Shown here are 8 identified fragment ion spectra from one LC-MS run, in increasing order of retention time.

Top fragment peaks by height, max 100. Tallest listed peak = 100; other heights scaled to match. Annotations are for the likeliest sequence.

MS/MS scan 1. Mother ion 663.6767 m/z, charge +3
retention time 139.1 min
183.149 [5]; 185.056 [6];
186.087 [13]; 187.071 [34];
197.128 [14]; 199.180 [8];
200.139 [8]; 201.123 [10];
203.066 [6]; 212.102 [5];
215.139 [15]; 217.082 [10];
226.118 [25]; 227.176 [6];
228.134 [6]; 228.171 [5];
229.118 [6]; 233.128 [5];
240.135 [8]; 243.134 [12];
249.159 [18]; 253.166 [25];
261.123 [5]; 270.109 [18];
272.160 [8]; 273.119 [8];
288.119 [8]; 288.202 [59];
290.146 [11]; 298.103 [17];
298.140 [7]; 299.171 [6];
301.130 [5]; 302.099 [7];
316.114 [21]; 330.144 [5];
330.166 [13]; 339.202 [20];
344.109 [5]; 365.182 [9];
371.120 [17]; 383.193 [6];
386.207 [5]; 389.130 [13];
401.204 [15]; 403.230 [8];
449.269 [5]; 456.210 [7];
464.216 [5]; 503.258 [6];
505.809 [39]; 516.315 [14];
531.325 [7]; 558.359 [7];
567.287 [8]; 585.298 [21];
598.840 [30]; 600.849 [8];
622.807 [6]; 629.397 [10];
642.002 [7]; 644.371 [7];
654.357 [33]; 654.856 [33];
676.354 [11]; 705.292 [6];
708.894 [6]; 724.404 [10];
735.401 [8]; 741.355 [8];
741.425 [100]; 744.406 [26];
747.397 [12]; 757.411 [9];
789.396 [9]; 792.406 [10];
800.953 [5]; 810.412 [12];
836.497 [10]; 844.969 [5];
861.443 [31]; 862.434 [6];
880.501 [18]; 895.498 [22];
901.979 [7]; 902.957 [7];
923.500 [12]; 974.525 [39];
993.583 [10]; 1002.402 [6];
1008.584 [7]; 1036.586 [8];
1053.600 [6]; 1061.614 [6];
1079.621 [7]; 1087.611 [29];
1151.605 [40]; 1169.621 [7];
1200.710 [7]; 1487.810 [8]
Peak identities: y2 (288.202) | y3 (403.230) | y4 (531.325) | y6 (747.397) | y7 (861.443) | y8 (974.525) | y9 (1087.611) | y10 (1200.710) | y10^2 (600.849) | y12^2 (708.894) | y13 (1487.810) | y13^2 (744.406) | y14^2 (800.953) | y16^2 (901.979) | b2 (187.071) | b3 (302.099) | b4 (389.130) | y3-17 (386.207) | y13-18^2 (735.401) | b4-18 (371.120) | int. ASE-18 (270.109) | int. SIA (272.160) | int. ASE (288.119) | int. SEL (330.166) | int. IASE (401.204)
Top candidate: ADDSIASELLLNSEKDIR
Reliability: secure
Mods: none | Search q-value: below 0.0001 | Organism: Chlorobaculum tepidum

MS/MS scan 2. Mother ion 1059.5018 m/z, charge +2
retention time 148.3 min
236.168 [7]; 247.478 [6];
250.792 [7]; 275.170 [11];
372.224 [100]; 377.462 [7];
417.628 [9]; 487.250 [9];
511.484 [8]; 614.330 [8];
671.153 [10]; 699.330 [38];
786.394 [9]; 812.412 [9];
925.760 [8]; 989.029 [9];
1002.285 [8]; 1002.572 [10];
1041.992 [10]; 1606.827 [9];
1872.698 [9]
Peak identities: y3 (275.170) | y4 (372.224) | y5 (487.250) | y7 (699.330) | y8 (812.412)
Top candidate: LSQWFDGQWASLPDDPGAK
Reliability: probable
Mods: none | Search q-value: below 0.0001 | Organism: Chlorobaculum tepidum

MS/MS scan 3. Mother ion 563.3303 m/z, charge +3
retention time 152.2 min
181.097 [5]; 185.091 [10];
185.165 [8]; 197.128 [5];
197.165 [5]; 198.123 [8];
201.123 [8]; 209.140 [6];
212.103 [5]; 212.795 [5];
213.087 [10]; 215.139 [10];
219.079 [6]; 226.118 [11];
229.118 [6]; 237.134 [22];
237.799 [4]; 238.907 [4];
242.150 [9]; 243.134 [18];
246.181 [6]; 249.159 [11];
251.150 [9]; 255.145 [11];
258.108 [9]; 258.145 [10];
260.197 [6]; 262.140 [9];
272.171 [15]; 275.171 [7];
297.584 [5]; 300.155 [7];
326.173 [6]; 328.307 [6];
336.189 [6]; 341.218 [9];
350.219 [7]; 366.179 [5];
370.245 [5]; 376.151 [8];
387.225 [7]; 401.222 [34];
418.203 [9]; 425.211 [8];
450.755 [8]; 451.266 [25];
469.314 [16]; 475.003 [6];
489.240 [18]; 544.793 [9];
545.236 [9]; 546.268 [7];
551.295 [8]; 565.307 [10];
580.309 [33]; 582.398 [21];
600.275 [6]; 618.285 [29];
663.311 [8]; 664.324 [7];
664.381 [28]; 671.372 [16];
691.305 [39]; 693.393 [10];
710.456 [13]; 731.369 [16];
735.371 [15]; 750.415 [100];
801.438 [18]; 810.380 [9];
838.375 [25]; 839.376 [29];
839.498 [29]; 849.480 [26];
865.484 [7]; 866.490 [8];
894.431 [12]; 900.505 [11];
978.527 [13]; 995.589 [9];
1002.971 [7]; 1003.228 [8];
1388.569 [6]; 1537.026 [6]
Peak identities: y3 (451.266) | y4 (580.309) | y5 (693.393) | y6 (750.415) | y7 (849.480) | y8 (978.527) | b3 (370.245) | b4 (469.314) | b5 (582.398) | b6 (710.456) | b7 (839.498) | b9 (995.589) | y9-18^2 (544.793) | int. GLE (300.155) | int. LQV (341.218)
Top candidate: KLQVLQEVGLEYIR
Reliability: secure
Mods: none | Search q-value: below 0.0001 | Organism: Chlorobaculum tepidum

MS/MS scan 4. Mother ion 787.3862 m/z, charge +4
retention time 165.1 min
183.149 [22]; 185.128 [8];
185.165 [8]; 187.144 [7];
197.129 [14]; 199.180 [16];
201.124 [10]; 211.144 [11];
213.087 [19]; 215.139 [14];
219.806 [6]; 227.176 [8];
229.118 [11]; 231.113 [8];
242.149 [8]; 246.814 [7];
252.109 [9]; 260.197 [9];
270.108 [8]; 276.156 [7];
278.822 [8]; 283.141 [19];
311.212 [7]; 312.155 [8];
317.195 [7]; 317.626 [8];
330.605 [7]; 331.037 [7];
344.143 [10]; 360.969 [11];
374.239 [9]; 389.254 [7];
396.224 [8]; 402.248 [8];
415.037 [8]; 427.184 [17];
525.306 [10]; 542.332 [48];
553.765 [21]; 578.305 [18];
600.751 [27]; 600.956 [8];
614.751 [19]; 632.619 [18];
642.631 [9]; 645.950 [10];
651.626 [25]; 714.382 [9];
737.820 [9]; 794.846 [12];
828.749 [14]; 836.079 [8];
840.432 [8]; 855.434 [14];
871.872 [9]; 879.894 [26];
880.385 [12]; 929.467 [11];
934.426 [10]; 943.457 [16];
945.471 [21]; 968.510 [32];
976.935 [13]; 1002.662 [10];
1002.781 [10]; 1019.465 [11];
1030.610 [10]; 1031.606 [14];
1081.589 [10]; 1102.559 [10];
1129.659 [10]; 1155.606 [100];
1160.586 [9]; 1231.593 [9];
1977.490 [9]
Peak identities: y2 (260.197) | y3 (374.239) | y5 (542.332) | y9 (968.510) | y10 (1081.589) | b11^2 (614.751) | b13^2 (737.820) | b14^2 (794.846) | b16^2 (879.894) | b17^3 (632.619) | b18^2 (976.935) | b18^3 (651.626) | y5-17 (525.306) | y14-18^2 (714.382) | a2 (231.113) | int. GHG (252.109) | int. PAN (283.141) | int. PDV (312.155) | int. PANL (396.224) | int. PDVD (427.184)
Top candidate: [Gln->pyro-Glu]-QFGQHNDHSGHVFNLGHGILPDVDPANLK
Reliability: probable
Mods: cyclisation to pyroglutamate on the N-terminus | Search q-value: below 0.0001 | Organism: Chlorobaculum tepidum

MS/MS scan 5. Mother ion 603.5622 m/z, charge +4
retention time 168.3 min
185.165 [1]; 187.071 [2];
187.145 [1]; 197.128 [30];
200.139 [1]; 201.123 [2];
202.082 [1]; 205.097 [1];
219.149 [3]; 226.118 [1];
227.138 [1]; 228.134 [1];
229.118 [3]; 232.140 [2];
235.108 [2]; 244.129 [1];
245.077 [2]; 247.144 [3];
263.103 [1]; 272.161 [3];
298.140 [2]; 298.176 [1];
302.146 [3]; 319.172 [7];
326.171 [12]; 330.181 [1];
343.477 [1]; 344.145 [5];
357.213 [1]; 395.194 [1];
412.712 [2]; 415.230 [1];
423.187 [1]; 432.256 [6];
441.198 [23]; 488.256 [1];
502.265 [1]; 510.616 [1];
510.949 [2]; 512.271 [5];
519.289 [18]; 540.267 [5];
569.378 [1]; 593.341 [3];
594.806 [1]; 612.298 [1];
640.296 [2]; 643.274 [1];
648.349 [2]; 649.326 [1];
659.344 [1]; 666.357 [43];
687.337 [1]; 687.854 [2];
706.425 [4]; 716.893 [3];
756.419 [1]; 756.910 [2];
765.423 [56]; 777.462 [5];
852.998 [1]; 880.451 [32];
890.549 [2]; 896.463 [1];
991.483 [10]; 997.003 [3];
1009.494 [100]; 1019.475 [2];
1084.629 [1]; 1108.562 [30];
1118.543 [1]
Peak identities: y5 (593.341) | y6 (706.425) | y7 (777.462) | y8 (890.549) | y10 (1084.629) | y13^2 (716.893) | y14^2 (765.423) | y14^3 (510.616) | y16^2 (896.463) | y19^2 (997.003) | b3 (272.161) | y14-18^2 (756.419) | y14-17^2 (756.910) | y14^3 isotope (510.949)
Top candidate: TAVFGGSFDPPHNGHLALSLFAR
Reliability: probable
Mods: none | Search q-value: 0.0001 | Organism: Chlorobaculum tepidum

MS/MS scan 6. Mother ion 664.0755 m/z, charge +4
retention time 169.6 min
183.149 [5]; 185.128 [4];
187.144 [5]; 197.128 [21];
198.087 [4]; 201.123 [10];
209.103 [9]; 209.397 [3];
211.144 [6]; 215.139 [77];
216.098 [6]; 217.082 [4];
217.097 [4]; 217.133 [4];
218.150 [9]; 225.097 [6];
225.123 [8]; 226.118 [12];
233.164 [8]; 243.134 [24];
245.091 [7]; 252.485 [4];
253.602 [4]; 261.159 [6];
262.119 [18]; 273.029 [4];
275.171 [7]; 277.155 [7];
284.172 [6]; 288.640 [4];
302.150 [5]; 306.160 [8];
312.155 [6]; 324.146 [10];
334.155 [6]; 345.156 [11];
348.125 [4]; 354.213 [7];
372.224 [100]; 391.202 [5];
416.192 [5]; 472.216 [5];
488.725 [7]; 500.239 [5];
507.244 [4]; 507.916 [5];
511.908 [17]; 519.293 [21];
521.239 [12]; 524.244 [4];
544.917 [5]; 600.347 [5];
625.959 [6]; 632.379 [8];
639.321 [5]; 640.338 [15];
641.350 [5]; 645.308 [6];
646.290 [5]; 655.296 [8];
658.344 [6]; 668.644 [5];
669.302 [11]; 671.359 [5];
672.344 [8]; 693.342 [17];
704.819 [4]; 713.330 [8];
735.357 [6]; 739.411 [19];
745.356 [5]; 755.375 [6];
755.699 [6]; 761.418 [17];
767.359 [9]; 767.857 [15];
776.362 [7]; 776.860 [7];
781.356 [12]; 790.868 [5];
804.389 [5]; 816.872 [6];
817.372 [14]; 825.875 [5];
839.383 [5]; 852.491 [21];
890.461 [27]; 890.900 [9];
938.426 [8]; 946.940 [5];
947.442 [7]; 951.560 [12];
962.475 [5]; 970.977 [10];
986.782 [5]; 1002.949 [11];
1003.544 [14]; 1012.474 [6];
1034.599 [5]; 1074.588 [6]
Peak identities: y2 (218.150) | y3 (275.171) | y4 (372.224) | y5 (519.293) | y6 (632.379) | y7 (761.418) | y8 (890.461) | y9 (1003.544) | y10 (1074.588) | y18^2 (970.977) | y19^3 (693.342) | y20^3 (755.375) | y21^3 (804.389) | b2 (243.134) | b14^2 (825.875) | b16^2 (946.940) | y2-17 (201.123) | y4-18 (354.213) | b2-18 (225.123) | b13-18^2 (781.356) | b14-18^2 (816.872) | a2 (215.139) | int. AI (185.128) | int. AH (209.103) | int. HS (225.097) | int. PGA (226.118) | int. IF-28 (233.164) | int. IF (261.159) | int. FPG (302.150) | int. FW-28 (306.160) | int. WH (324.146) | int. FW (334.155) | b16^2 isotope (947.442)
Top candidate: EIFWHSSSHLM[Oxidation]AHAIEELFPGAK
Reliability: secure
Mods: oxidation on M11 | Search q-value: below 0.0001 | Organism: Chlorobaculum tepidum

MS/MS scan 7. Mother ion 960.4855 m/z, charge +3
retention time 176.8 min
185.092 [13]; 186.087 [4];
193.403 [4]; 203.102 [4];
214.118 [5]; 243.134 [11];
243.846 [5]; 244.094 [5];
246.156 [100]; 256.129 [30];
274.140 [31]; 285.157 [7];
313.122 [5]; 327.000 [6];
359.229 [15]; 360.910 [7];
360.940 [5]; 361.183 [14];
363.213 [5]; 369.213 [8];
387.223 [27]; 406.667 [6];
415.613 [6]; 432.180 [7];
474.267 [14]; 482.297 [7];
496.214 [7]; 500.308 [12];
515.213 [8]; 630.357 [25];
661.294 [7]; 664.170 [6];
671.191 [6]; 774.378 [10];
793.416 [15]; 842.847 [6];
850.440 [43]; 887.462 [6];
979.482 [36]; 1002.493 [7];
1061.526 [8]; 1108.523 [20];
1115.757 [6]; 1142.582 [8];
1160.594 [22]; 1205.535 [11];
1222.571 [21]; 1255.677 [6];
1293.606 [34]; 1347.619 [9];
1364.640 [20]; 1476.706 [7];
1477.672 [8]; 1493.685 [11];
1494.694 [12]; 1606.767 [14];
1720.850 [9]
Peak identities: y2 (246.156) | y3 (361.183) | y4 (474.267) | y6 (630.357) | y7 (793.416) | y8 (850.440) | y9 (979.482) | y10 (1108.523) | y11 (1222.571) | y12 (1293.606) | y13 (1364.640) | y14 (1493.685) | y15 (1606.767) | b2 (203.102) | b3 (274.140) | b4 (387.223) | b5 (500.308) | b12 (1061.526) | b13 (1160.594) | y11-17 (1205.535) | y13-17 (1347.619) | b2-18 (185.092) | b3-18 (256.129) | b4-18 (369.213) | b5-18 (482.297) | b13-18 (1142.582) | b14-18 (1255.677) | a4 (359.229) | int. AN (186.087) | int. GGV (214.118) | int. LE (243.134) | int. NE (244.094) | int. AGGV (285.157) | y14 isotope (1494.694)
Top candidate: TTAILFGDGAGGVILEAANEEGYGVLDAR
Reliability: secure
Mods: none | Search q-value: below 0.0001 | Organism: Chlorobaculum tepidum

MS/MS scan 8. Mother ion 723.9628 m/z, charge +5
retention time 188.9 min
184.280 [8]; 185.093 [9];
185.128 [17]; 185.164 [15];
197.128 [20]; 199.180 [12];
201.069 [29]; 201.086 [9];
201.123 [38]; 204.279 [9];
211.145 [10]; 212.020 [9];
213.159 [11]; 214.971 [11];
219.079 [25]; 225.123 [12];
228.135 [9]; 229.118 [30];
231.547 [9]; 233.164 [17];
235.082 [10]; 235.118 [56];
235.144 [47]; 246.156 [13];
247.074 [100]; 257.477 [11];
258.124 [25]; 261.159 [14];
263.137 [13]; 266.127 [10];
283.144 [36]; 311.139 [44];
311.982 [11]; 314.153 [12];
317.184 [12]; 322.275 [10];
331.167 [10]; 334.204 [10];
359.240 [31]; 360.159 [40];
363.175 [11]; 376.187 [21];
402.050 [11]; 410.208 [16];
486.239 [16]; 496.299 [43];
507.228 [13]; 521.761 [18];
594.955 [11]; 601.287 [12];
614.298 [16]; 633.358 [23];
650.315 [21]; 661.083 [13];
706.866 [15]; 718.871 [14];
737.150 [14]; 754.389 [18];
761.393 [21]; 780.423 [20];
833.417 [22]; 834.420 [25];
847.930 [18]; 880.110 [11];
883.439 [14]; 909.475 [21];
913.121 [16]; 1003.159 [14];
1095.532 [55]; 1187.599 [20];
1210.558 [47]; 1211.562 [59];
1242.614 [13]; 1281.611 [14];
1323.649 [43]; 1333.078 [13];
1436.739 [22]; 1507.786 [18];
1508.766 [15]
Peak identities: y2 (246.156) | y3 (359.240) | y4 (496.299) | y5 (633.358) | y5^2 (317.184) | y6 (780.423) | y7 (909.475) | y9 (1095.532) | y10 (1210.558) | y11 (1323.649) | y12 (1436.739) | y12^2 (718.871) | y13 (1507.786) | y13^2 (754.389) | b2 (247.074) | b3 (360.159) | b4 (507.228) | b10-17^2 (614.298) | a2 (219.079) | int. PHQ (363.175) | int. DLF (376.187) | int. FYV (410.208) | y10 isotope (1211.562)
Top candidate: MDLFYVLPHQLDLEHAWAIIDGEEFHHLAR
Reliability: probable
Mods: none | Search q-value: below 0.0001 | Organism: Chlorobaculum tepidum

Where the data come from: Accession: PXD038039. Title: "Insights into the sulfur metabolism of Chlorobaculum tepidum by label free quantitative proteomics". Sample: Chlorobaculum tepidum TLS. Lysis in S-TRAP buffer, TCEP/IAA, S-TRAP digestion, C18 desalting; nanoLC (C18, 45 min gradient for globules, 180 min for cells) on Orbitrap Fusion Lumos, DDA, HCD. Recorded for this sample: material: whole cell lysate; time: 20 hours post incubation. Digestion was done with trypsin. The data were collected using HCD fragmentation.